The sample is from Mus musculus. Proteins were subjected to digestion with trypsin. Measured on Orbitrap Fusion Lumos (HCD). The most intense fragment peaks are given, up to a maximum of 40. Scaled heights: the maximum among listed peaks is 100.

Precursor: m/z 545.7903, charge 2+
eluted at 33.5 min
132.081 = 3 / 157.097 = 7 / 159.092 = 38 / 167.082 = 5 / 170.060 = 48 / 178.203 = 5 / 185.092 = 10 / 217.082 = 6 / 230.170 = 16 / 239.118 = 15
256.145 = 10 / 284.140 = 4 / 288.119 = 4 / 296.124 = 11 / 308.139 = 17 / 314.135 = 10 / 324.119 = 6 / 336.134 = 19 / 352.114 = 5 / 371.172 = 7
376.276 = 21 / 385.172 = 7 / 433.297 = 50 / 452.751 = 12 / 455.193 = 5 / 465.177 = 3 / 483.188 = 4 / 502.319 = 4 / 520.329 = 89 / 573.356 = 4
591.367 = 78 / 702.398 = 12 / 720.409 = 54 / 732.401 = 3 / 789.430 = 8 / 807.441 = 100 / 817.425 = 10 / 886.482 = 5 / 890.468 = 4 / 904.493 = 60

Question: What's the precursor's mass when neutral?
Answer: 1089.566 Da, where the mass equals 2 times (m/z − 1.00728).

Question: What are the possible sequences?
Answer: WPSEASGK[TMT6plex]
Certainty: almost certain, 99%

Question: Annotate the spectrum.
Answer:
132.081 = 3 ? / 157.097 = 7 internal PS-CO / 159.092 = 38 Imm-W / 167.082 = 5 internal PS-H2O / 170.060 = 48 ? / 178.203 = 5 ? / 185.092 = 10 internal PS / 217.082 = 6 internal SE / 230.170 = 16 intact tag / 239.118 = 15 ?
256.145 = 10 a2 / 284.140 = 4 b2 / 288.119 = 4 internal SEA / 296.124 = 11 internal PSE-H2O / 308.139 = 17 ? / 314.135 = 10 internal PSE / 324.119 = 6 ? / 336.134 = 19 ? / 352.114 = 5 ? / 371.172 = 7 b3
376.276 = 21 y1 / 385.172 = 7 internal PSEA / 433.297 = 50 y2 / 452.751 = 12 y7++ / 455.193 = 5 ? / 465.177 = 3 ? / 483.188 = 4 ? / 502.319 = 4 y3-H2O / 520.329 = 89 y3 / 573.356 = 4 y4-H2O
591.367 = 78 y4 / 702.398 = 12 y5-H2O / 720.409 = 54 y5 / 732.401 = 3 ? / 789.430 = 8 y6-H2O / 807.441 = 100 y6 / 817.425 = 10 ? / 886.482 = 5 y7-H2O / 890.468 = 4 ? / 904.493 = 60 y7

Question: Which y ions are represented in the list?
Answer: y1, y2, y3, y4, y5, y6 and y7.

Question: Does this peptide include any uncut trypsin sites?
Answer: There are none.